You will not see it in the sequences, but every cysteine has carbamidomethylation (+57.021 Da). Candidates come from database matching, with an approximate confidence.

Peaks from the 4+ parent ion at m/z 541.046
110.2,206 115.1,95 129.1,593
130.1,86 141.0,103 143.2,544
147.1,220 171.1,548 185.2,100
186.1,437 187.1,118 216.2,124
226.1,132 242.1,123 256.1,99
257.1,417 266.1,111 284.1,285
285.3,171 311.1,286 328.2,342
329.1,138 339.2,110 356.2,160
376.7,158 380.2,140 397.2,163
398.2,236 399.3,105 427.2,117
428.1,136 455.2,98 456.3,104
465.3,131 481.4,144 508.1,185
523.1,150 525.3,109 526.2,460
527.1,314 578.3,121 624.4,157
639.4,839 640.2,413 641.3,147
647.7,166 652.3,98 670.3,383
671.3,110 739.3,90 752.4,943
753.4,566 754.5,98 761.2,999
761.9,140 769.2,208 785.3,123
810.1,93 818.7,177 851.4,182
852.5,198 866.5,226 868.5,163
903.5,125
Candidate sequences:
1. VAANAVDPKNDSQVLIELHK - 0.99
Modifications: none; Chemical formula: C94H157N27O31; Calculated mass: 2160.1539 Da; Share of listed intensity explained: 49%; Bond coverage: 12 of 19; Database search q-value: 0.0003
Fragment ions:
147.1 → y1
284.1 → y2
397.2 → y3
639.4 → y5
752.4 → y6
376.7 → y6^2+
851.4 → y7
761.2 → y13^2+
903.5 → y16^2+
171.1 → b2
242.1 → b3
356.2 → b4
427.2 → b5
866.5 → b9
761.9 → b15^2+
129.1 → y1-H2O
266.1 → y2-H2O
526.2 → y4 or b6
640.2 → y5 isotope
753.4 → y6 isotope

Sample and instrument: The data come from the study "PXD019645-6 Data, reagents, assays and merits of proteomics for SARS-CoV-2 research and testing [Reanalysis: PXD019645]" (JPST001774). The protease here was trypsin. The instrument in this experiment was Orbitrap Fusion Lumos. Fragments were measured at unit resolution, so match them within 0.5 m/z.